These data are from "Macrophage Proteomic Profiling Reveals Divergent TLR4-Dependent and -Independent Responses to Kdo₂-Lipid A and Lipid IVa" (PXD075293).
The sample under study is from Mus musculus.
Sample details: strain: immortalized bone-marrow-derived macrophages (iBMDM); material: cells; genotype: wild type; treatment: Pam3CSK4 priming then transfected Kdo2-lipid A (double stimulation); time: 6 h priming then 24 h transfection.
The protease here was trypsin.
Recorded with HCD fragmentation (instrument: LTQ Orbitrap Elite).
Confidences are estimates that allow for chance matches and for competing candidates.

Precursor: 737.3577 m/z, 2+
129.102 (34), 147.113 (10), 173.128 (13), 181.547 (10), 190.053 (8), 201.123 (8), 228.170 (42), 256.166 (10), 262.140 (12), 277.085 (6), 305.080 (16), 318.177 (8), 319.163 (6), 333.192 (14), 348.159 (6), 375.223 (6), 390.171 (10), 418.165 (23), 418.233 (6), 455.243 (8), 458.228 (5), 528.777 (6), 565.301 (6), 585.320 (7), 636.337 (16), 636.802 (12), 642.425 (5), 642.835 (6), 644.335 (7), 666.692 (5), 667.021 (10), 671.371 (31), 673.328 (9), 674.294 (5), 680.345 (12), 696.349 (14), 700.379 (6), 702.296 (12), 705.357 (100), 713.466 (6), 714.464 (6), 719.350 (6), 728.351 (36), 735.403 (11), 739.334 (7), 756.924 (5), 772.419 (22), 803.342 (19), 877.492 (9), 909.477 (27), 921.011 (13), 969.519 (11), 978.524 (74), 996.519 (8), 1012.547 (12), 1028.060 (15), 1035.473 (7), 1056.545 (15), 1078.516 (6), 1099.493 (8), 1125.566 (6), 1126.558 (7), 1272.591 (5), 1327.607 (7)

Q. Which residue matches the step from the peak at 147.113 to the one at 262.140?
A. Taking the difference yields 115.027, in agreement with aspartate (D), residue mass 115.027.

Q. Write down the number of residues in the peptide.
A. A total of 13 residues.

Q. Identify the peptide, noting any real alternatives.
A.
- [Acetyl]-M[Oxidation]DLFHTPAGALDK, firm, 99%

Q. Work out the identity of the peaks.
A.
y1-H2O	129.102
y1	147.113
b1	190.053
y2	262.140
a2	277.085
b2	305.080
y3	375.223
a3	390.171
b3	418.165
y9(2+)	455.243
y10(2+)	528.777
y11(2+)	585.320
y12(2+)	642.835
y7	671.371
a5	674.294
b5	702.296
parent-CH4SO(2+)	705.357
parent-H2O(2+)	728.351
y8	772.419
b6	803.342
y9	909.477
y10	1056.545
b10	1099.493
b12	1327.607

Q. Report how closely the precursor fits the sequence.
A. Calculated m/z: 737.3558; error: +2.6 ppm.